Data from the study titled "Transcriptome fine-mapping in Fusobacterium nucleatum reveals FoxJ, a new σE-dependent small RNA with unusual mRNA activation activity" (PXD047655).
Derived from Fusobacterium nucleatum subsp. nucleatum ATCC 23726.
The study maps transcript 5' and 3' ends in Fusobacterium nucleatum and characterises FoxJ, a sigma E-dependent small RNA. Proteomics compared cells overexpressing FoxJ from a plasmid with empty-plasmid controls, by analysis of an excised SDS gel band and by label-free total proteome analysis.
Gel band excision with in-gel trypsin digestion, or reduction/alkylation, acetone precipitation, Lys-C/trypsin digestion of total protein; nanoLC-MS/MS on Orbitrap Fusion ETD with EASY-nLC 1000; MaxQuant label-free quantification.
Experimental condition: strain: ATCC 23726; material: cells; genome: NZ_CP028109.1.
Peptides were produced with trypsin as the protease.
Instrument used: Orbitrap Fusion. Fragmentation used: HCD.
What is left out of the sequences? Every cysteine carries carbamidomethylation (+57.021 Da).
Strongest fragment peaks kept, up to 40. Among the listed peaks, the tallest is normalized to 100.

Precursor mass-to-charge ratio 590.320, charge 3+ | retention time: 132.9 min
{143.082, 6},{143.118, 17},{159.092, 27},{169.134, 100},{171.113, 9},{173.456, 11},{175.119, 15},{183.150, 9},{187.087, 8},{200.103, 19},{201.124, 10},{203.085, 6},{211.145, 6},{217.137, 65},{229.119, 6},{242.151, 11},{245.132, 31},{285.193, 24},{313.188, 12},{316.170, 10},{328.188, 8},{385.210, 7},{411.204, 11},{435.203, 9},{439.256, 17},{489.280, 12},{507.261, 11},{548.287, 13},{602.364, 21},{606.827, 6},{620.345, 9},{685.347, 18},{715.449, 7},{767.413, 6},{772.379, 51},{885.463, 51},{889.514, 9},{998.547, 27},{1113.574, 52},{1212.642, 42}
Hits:
1. LMAAGIVDILSHLMER [0.99]
Mods: none
Theoretical neutral mass: 1767.9375 Da
Explained intensity: 63%
Bond coverage: 11 of 15
Source protein: Alcohol dehydrogenase, iron-dependent (bdhA, D5RDA9)
Protein positions: 192-207
Species: Fusobacterium nucleatum
Fragment ions: 175.12: y1 | 435.20: y3 | 548.29: y4 | 685.35: y5 | 772.38: y6 | 885.46: y7 | 998.55: y8 | 1113.57: y9 | 1212.64: y10 | 606.83: y10^2 | 245.13: b2 | 316.17: b3 | 217.14: a2 | 143.08: int AA | 143.12: int GI-CO | 171.11: int GI | 200.10: int AAG | 201.12: int LS | 203.09: int MA | 229.12: int DI | 242.15: int AGI | 313.19: int AAGI | 328.19: int IVD | 385.21: int GIVD